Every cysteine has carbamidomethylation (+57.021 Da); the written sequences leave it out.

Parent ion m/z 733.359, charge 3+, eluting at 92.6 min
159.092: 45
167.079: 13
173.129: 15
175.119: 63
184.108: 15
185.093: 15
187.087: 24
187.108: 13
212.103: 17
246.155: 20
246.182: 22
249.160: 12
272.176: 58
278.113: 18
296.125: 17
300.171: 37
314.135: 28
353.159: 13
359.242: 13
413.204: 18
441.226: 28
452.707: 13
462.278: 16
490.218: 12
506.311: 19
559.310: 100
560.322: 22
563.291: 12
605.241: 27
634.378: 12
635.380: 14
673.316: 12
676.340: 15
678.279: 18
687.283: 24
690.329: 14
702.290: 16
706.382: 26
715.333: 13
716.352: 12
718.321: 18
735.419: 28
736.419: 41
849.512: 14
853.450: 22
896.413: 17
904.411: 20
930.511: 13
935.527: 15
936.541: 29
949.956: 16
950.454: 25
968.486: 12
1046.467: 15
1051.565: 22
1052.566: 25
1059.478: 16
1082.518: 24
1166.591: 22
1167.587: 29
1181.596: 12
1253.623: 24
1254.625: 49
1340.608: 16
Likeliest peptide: LWSAGHHDIVNDFFPSEVK
Confidence: near certain, 99%
Could also be: none
Chemical formula: C102H144N26O29 | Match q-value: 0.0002 | Measured neutral mass: 2197.055 Da | Residues the ladder does not order: L1-W2, S3-D8, P15-E17, V18-K19
What each peak is: y5 at 559.310 | a2 at 272.176 | Imm-W at 159.092 | b2 at 300.171 | int(PSE) at 314.135 | y6 at 706.382 | y8-H2O at 950.454 | y9 at 1082.518 | y2 at 246.182 | y7 at 853.450 | b8 at 904.411 | int(PSEV) at 413.204 | int(PSE-H2O) at 296.125 | y17++ at 949.956 | b8++ at 452.707 | int(SAGH) at 353.159 | b12++ at 673.316 | y8 at 968.486 | y10 at 1181.596

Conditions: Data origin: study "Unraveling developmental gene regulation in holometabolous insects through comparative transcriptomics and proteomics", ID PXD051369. In terms of species, the sample is from Bombyx mori. Experimental condition: material: whole animal; time: egg, freshly laid (white); stage: egg. Digest: trypsin. MS/MS on Orbitrap Exploris 480, fragmentation by HCD.